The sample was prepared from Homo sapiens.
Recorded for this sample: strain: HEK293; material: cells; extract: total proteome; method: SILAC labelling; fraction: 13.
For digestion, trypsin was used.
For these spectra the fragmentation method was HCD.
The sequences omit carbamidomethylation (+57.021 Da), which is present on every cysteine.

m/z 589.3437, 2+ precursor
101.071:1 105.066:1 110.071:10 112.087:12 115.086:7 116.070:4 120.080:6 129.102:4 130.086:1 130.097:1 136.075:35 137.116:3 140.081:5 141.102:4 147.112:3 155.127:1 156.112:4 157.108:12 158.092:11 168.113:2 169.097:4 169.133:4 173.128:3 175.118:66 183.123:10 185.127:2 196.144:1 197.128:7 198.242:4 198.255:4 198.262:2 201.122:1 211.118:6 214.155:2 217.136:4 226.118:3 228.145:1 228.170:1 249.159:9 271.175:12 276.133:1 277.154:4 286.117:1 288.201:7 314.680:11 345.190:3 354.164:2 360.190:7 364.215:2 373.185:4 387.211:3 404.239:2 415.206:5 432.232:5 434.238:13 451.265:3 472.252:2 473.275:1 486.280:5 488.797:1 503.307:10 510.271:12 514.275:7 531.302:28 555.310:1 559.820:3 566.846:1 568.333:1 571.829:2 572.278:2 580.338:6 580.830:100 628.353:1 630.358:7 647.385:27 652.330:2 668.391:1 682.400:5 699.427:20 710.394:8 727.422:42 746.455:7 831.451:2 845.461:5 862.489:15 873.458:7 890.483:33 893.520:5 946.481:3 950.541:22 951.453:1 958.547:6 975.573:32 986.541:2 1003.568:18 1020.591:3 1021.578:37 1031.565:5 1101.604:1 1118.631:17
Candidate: RAGFVPVYLR, probability 99%
Molecular formula: C56H88N16O12
Taxon: Homo sapiens
Neutral mass: 1176.673 Da
Residues the ladder does not order: none
Fragment annotation:
- precursor-NH3²⁺, 580.830
- y1, 175.118
- b7, 727.422
- y9, 1021.578
- Imm-Y, 136.075
- b8, 890.483
- a9, 975.573
- b5, 531.302
- y5, 647.385
- y8, 950.541
- a7, 699.427
- b9, 1003.568
- a8, 862.489
- y3-NH3, 434.238
- y2-NH3, 271.175
- Imm-R-NH3, 112.087
- y1-H2O, 157.108
- b6²⁺, 314.680
- y1-NH3, 158.092
- a5, 503.307
- internal-YL-CO, 249.159
- b7-NH3, 710.394
- internal-PVY, 360.190
- y5-NH3, 630.358
- y6, 746.455
- y2, 288.201
- b5-NH3, 514.275
- b8-NH3, 873.458
- internal-VP, 197.128
- precursor-H2O²⁺, 580.338
- Imm-F, 120.080
- b2-NH3, 211.118
- b4-NH3, 415.206
- y7, 893.520
- b4, 432.232
- internal-YL, 277.154
- internal-VP-CO, 169.133
- y3, 451.265
- a4, 404.239
- b9-NH3, 986.541
- b7²⁺, 364.215
- b2, 228.145
- internal-AGF, 276.133
- b6, 628.353
- internal-PVYL, 473.275